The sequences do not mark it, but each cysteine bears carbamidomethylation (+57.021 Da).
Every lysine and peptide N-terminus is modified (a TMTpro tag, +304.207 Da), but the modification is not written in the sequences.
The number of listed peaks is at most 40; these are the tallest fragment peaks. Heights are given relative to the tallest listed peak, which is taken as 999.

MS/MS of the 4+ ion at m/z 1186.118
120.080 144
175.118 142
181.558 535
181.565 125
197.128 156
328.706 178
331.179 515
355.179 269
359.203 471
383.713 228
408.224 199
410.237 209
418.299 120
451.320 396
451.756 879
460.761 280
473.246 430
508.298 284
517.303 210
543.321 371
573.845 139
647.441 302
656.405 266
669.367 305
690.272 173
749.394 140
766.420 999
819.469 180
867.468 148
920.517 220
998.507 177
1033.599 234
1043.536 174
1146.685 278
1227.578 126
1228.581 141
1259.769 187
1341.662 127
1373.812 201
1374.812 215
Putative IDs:
- THLYTLILNPDNSFEILVDQSVVNSGNLLNDMTPPVNPSR (0.90)
Mods: only the fixed ones
Monoisotopic mass: 4740.4394 Da
Bond coverage: 16 of 39
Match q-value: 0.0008
Protein match: Calnexin (CANX, P27824)
Position in protein: 235-274
Peak assignments:
120.080 144 imm F
175.118 142 y1
181.558 535 ?
181.565 125 ?
197.128 156 internal PV
328.706 178 b3^2
331.179 515 ?
355.179 269 ?
359.203 471 y3
383.713 228 y7^2
408.224 199 internal PPVN
410.237 209 b4^2
418.299 120 ?
451.320 396 ?
451.756 879 b5-18^2
460.761 280 b5^2
473.246 430 y4
508.298 284 b6-18^2
517.303 210 b6^2
543.321 371 b2
573.845 139 b7^2
647.441 302 ?
656.405 266 b3
669.367 305 y6
690.272 173 internal PDNSFE
749.394 140 y7-17
766.420 999 y7
819.469 180 b4
867.468 148 y8
920.517 220 b5
998.507 177 y9
1033.599 234 b6
1043.536 174 ?
1146.685 278 b7
1227.578 126 y11
1228.581 141 y11 iso1
1259.769 187 b8
1341.662 127 ?
1373.812 201 b9
1374.812 215 b9 iso1

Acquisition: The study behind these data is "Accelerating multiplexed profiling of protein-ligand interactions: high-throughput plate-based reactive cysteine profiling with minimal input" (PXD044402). Source organism: Homo sapiens. Sample details: strain: HEK293T; material: cell lysate; extract: DBIA-labelled cysteine peptides, streptavidin enrichment. Enzymatic digestion was performed using trypsin. Acquisition: HCD on Orbitrap Eclipse.